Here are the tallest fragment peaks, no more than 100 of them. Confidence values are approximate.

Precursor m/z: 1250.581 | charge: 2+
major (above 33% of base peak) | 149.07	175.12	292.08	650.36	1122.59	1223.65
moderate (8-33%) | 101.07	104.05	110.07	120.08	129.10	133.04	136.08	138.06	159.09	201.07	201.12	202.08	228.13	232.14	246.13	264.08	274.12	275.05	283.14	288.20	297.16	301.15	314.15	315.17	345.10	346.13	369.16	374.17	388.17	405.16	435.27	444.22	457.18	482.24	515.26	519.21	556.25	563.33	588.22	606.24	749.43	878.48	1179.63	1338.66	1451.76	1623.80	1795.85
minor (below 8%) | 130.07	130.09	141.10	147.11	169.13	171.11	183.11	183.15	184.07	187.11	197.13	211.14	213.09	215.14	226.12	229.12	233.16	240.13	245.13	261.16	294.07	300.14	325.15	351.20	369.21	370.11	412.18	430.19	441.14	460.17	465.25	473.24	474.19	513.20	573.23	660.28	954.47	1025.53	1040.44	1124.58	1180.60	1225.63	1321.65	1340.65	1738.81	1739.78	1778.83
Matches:
1) MC[Carbamidomethyl]INSVGN[Deamidated]GDIDTPFEVSQFLR: 99%
Formula: C107H166N28O37S2; Share of listed intensity explained: 62%; Bonds covered: 17 of 21
Peak annotations:
y1 175.12
y2 288.20
y3 435.27
y4 563.33
y5 650.36
y6 749.43
y7 878.48
y9 1122.59
y10 1223.65
y11 1338.66
y12 1451.76
y14 1623.80
y16 1795.85
b2 292.08
b3 405.16
b4 519.21
b5 606.24
y11-NH3 1321.65
y16-NH3 1778.83
b5-H2O 588.22
a2 264.08
internal NS-H2O 184.07
internal SV 187.11
internal DI-CO 201.12
internal NS 202.08
internal IN 228.13
internal DI 229.12
internal FL-CO 233.16
internal PF 245.13
internal C[Carbamidomethyl]I-CO 246.13
internal FL 261.16
internal C[Carbamidomethyl]I 274.12
internal NSV-H2O 283.14
internal INS-H2O 297.16
internal NSV 301.15
internal INS 315.17
internal GN[Deamidated]GD 345.10
internal PFE 374.17
internal C[Carbamidomethyl]IN 388.17
internal PFEV 473.24
Imm-Q 101.07
Imm-M 104.05
Imm-F 120.08
Imm-C(cam) 133.04

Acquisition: The sample comes from Homo sapiens. Sample conditions: material: peripheral blood mononuclear cells; treatment: untreated control; extract: cytoplasmic proteins; method: LC-MS/MS, Q Exactive. The peptides come from proteins digested with trypsin. Fragmentation mode: HCD.